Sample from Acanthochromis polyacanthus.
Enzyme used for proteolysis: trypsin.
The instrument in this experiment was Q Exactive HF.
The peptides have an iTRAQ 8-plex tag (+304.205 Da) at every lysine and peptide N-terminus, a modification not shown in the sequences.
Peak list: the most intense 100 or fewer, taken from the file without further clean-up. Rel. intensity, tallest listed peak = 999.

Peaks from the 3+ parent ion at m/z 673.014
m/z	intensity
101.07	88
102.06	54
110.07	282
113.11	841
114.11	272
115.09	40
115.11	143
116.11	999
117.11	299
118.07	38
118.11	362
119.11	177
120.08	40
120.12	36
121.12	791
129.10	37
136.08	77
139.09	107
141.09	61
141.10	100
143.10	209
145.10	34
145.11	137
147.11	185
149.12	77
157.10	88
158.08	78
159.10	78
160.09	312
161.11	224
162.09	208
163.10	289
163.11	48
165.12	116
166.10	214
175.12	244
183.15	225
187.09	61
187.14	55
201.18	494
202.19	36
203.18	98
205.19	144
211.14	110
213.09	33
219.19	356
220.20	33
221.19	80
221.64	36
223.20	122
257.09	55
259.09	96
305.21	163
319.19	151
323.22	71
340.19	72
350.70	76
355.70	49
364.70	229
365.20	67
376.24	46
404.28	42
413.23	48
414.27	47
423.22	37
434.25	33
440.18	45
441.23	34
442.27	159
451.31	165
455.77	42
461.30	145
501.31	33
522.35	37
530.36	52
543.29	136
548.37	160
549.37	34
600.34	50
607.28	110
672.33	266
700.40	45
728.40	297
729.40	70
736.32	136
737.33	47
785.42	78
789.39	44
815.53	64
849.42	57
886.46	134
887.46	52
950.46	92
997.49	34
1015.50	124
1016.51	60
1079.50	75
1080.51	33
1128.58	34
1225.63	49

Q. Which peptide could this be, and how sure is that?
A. HTGQPLETIEGVM[Oxidation]ER (high)

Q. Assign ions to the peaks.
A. 116.11 = reporter ion | 113.11 = reporter ion | 121.12 = reporter ion | 118.11 = reporter ion | 117.11 = reporter ion | 728.40 = b_4 | 110.07 = imm H | 114.11 = reporter ion | 672.33 = y_6-CH4SO | 175.12 = y_1 | 364.70 = b_4²⁺ | 119.11 = reporter ion | 305.21 = cleaved tag | 442.27 = b_1 | 115.11 = reporter ion | 736.32 = y_6 | 543.29 = y_5-CH4SO | 886.46 = y_8-CH4SO | 1015.50 = y_9-CH4SO | 607.28 = y_5 | 950.46 = y_8 | 101.07 = imm Q | 1079.50 = y_9 | 340.19 = int(PLE) | 729.40 = b_4 M+1 | 365.20 = b_4²⁺ M+1 | 1016.51 = y_9-CH4SO M+1 | 849.42 = y_7 | 102.06 = imm E | 887.46 = y_8-CH4SO M+1 | 600.34 = b_3 | 355.70 = b_4-H2O²⁺ | 1225.63 = y_11-CH4SO | 413.23 = b_5²⁺ | 737.33 = y_6 M+1 | 414.27 = a_1 | 700.40 = a_4 | 221.64 = b_1²⁺ | 120.12 = reporter ion | 441.23 = int(PLET) | 1128.58 = y_10-CH4SO | 1080.51 = y_9 M+1

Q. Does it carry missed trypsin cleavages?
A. No.

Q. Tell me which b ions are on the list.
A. b1, b3, b4 and b5.

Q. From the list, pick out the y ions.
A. y1, y5, y6, y7, y8 and y9.